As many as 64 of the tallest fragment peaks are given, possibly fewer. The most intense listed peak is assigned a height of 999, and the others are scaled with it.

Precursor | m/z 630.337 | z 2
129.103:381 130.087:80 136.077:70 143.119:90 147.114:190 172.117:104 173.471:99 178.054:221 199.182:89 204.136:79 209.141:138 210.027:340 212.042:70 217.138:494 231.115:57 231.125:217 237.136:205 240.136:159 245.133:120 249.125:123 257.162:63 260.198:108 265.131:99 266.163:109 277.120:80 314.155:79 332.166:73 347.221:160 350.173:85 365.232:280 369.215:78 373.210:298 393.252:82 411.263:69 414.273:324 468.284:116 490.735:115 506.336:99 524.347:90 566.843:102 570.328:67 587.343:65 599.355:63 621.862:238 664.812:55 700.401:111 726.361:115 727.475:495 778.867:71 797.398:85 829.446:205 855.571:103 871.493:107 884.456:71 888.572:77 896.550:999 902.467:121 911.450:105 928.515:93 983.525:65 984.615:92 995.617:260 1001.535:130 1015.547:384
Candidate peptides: {"MISVETGQPIGK": "almost certain"}
Molecular formula: C54H94N14O18S; Cleavages seen: 8 of 11; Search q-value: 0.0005; Neutral mass: 1258.659 Da; Order not fixed by the main ion series: M1-I2, G7-Q8, P9-I10
Peak identities: 147.11: y1+, 204.14: y2+, 414.27: y4+, 599.36: y6+, 700.40: y7+, 829.45: y8+, 928.52: y9+, 1015.55: y10+, 245.13: b2+, 332.17: b3+, 129.10: y1-H2O+, 130.09: y1-NH3+, 314.16: b3-H2O+, 217.14: a2+
Apparently also in the isolation window: KHVPVITLPEK, 2+, precursor 630.89. Ions: 266.16: b2+, 365.23: b3+, 373.21: y3+, 587.34: y5+, 888.57: b8+, 896.55: y8+, 995.62: y9+

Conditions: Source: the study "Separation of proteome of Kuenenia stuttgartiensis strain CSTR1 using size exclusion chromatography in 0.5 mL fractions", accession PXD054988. Organism of origin: Candidatus Kuenenia stuttgartensis. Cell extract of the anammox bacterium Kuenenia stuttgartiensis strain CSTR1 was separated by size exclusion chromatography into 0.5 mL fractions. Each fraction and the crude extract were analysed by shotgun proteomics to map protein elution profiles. French press lysis, SEC (Superdex 200, 100 mM ammonium bicarbonate), GAPDH internal standard, DTT/IAA, trypsin digestion, C18 desalting, nano-LC-MS/MS on Orbitrap Fusion, 60 min gradient. Sample details: run type: fraction series; strain: CSTR1; material: cell extract; extract: size exclusion fraction F17 (0.5 mL); fraction: F17. Enzymatic digestion was performed using trypsin. Run on Orbitrap Fusion, fragmented with HCD.